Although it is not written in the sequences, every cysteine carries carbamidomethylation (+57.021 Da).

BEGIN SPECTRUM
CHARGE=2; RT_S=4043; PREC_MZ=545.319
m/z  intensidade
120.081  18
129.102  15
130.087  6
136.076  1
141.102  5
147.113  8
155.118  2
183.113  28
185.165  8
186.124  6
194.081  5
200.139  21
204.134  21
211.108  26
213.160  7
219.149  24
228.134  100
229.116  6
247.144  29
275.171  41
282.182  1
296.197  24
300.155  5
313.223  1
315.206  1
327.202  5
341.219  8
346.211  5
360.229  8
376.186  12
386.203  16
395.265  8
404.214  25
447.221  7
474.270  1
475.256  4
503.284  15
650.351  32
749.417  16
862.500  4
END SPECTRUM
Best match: LNIVFVEAGK, probability 99%
Elemental formula: C51H84N12O14
Monoisotopic mass: 1088.6230 Da
Intensity explained: 87%
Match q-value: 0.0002
Source protein: SsuA/THI5-like domain-containing protein (TDE_0212, Q73R79)
Protein's organism: Treponema denticola
Stretches of unproven order: L1-N2
Assignments:
mz,ion
120.081,F immonium
129.102,y1-H2O
130.087,y1-NH3
147.113,y1
185.165,internal IV-CO
186.124,y2-H2O
200.139,a2
204.134,y2
211.108,b2-NH3
213.160,internal IV
219.149,internal VF-CO
228.134,b2
229.116,internal VE
247.144,internal VF
275.171,y3
300.155,internal VEA
313.223,a3
327.202,internal NIV
341.219,b3
346.211,internal VFV
360.229,internal IVF
376.186,internal FVE
386.203,y4-H2O
404.214,y4
447.221,internal FVEA
474.270,internal NIVF
475.256,internal VFVE
503.284,y5
650.351,y6
749.417,y7
862.500,y8

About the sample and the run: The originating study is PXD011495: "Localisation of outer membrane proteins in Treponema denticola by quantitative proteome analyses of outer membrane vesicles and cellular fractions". Species: Treponema denticola ATCC 35405. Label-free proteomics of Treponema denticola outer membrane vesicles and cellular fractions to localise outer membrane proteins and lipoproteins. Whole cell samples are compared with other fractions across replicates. The sample: strain: ATCC 35405. Proteins were cut into peptides with trypsin. The instrument used was Q Exactive.